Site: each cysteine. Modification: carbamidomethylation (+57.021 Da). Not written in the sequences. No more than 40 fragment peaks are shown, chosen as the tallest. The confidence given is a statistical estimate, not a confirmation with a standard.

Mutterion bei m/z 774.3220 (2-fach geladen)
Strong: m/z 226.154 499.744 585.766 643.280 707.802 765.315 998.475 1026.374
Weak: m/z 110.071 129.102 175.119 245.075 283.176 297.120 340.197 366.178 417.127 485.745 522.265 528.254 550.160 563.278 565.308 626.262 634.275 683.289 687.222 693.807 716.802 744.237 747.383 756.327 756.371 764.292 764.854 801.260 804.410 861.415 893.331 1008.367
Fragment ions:
550.160  y5
687.222  y6
744.237  y7
801.260  y8
1026.374  y10
626.262  y12^2
683.289  y14^2
297.120  b4
522.265  b6
747.383  b8
804.410  b9
861.415  b10
998.475  b11
499.744  b11^2
528.254  b12^2
585.766  b13^2
643.280  b14^2
707.802  b15^2
245.075  y2-H2O
1008.367  y10-H2O
634.275  b14-H2O^2
765.315  parent-H2O^2
226.154  int. PK
283.176  int. GPK
340.197  int. GGPK
417.127  int. GDDE
565.308  int. PKPQGG
110.071  H immonium
Possible sequences:
1. [Gln->pyro-Glu]-QAGGPKPQGGHGDDED - 99%
Modifications: cyclisation to pyroglutamate on the N-terminus
Elemental formula: C62H90N20O27
Precursor mass error: +0.7 ppm
Matched intensity: 84%
Backbone bonds with an ion: 11 of 15
Precursor neutral mass: 1546.629 Da
Residues the ladder does not order: Q1-A2, P5-K6, P7-Q8

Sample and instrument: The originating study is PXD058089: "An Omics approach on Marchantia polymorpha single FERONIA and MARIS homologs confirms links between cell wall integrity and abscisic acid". The sample is from Marchantia polymorpha. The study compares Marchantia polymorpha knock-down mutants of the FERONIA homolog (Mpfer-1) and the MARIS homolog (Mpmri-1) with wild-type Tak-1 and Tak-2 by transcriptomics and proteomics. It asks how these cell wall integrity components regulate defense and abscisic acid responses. The sample: run type: fraction series; material: thallus with rhizoids; pooled conditions: Tak-1, Tak-2, Mpfer-1, Mpmri-1; extract: strong cation exchange fractionation; fraction: SCX fraction 5. The peptides come from proteins digested with trypsin. Precursors were fragmented using HCD; instrument: Q Exactive Plus.